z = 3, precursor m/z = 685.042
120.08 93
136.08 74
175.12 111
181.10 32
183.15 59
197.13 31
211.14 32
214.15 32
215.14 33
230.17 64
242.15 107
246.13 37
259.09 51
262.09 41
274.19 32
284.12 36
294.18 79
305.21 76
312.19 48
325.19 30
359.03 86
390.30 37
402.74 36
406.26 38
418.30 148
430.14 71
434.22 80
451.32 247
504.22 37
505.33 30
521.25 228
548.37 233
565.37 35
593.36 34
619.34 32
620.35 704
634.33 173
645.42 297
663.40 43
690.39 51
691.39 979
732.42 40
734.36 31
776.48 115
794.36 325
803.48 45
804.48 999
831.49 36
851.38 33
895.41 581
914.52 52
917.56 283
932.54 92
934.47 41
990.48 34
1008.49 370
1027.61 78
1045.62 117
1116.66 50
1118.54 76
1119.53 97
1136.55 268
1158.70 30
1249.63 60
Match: (tmtpro)-ISDALLQLTC(cam)ISC(cam)VR (0.99)
Chemical formula: C81[13C]7H154N22[15N]2O27S2; Explained intensity: 74%; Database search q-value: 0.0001; Protein: Inverted formin-2 (Inf2, Q0GNC1); Observed mass: 2052.104 Da; Order not fixed by the main ion series: none
Labelled peaks: 175.12 = y1, 197.13 = int(LT-18), 214.15 = int(LQ-28), 215.14 = int(LT), 242.15 = int(LQ), 262.09 = int(TC(cam)), 274.19 = y2, 305.21 = cleaved tag, 390.30 = a1, 418.30 = b1, 434.22 = y3, 504.22 = y4-17, 505.33 = b2, 521.25 = y4, 620.35 = b3, 634.33 = y5, 663.40 = a4, 691.39 = b4, 776.48 = a5, 794.36 = y6, 804.48 = b5, 895.41 = y7, 917.56 = b6, 990.48 = y8-18, 1008.49 = y8, 1027.61 = b7-18, 1045.62 = b7, 1118.54 = y9-18, 1119.53 = y9-17, 1136.55 = y9, 1158.70 = b8, 1249.63 = y10

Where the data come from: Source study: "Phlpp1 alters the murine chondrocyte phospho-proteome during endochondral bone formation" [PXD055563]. The biological material was derived from Mus musculus. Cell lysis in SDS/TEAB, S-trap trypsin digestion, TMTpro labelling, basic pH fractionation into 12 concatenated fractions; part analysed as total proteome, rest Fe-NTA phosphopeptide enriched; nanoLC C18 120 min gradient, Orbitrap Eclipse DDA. Conditions of this sample: material: chondrocytes; extract: total protein (unenriched); fraction: 10. The proteins had been digested by trypsin.